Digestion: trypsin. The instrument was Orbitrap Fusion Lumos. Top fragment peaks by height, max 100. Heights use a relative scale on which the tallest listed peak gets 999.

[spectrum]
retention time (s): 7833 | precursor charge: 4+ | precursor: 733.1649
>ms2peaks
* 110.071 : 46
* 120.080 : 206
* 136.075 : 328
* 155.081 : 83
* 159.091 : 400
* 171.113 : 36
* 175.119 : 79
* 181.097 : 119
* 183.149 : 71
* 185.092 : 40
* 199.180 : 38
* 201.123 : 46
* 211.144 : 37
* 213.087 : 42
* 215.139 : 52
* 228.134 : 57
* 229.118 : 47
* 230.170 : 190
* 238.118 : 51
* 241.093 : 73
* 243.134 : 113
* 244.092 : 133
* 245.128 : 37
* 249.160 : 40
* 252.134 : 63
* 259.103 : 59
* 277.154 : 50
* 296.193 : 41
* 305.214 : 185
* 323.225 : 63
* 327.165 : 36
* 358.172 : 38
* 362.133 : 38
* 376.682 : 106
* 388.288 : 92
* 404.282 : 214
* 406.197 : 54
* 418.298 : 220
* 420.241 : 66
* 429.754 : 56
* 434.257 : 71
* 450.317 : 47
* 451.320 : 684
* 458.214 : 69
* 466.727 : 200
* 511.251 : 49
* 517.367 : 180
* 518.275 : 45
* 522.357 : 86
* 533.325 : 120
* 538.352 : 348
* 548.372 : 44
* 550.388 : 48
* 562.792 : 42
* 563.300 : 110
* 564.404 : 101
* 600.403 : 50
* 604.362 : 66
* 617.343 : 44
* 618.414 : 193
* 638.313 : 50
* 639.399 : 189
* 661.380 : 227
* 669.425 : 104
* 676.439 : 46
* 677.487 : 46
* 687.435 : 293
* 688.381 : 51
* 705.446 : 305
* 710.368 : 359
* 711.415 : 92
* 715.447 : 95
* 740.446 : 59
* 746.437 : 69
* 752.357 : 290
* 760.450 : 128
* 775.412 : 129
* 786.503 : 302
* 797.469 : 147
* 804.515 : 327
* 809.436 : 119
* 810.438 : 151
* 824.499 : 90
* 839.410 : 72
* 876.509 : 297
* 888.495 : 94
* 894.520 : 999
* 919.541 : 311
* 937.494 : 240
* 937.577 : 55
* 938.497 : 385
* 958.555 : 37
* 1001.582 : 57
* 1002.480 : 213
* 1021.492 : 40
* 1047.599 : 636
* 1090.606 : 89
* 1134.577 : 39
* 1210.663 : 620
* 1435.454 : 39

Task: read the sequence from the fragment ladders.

Precursor m/z 733.1649, charge 4+, neutral mass 2928.630 Da.

y series read C-terminus first; origin at water plus a proton (19.018):
y1 451.320: +432.302 = K(+304.21)
y2 538.352: +87.032 = S
y3 639.399: +101.047 = T
y4 740.446: +101.047 = T
y5 797.469: +57.023 = G
y6 894.520: +97.051 = P
MH+ exceeds the last y ion by 2035.12, corresponding to a gap (residues unknown)

From the N-terminus, the b series, with one proton (1.007) as its origin:
b1 404.282: +403.275 = V with the terminal +304.21
b2 517.367: +113.085 = L/I
b3 618.414: +101.047 = T
b4 705.446: +87.032 = S
b5 804.515: +99.069 = V
b6 919.541: +115.026 = D
b7 1047.599: +128.058 = Q
b8 1210.663: +163.064 = Y

Between the cleavages of b 1210.663 and y 894.520, by the precursor mass: 825.46 = a gap (residues unknown)

From these steps alone: (+304.21)-VLTSVDQY(825.46 Da)PGTTSK(+304.21). Read L as L or I.

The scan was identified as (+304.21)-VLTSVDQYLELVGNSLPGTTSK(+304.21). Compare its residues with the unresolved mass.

Gap 825.46 -> LELVGNSL (825.460)
Its calculated mass is 2928.630 Da, and the precursor gives 2928.630.

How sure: very strong, 99%
Peak annotations:
136.075,immonium Y
155.081,int. PG
183.149,int. LP-CO
201.123,int. SL
211.144,int. LP
215.139,int. LT
241.093,int. GNS-H2O
243.134,int. LE
244.092,int. DQ
249.160,int. YL-CO
259.103,int. GNS
277.154,int. YL
305.214,tag ion
358.172,int. VGNS
404.282,b1
406.197,int. YLE
451.320,y1
517.367,b2
538.352,y2
600.403,b3-H2O
618.414,b3
639.399,y3
687.435,b4-H2O
705.446,b4
740.446,y4
786.503,b5-H2O
797.469,y5
804.515,b5
876.509,y6-H2O
894.520,y6
919.541,b6
1047.599,b7
1210.663,b8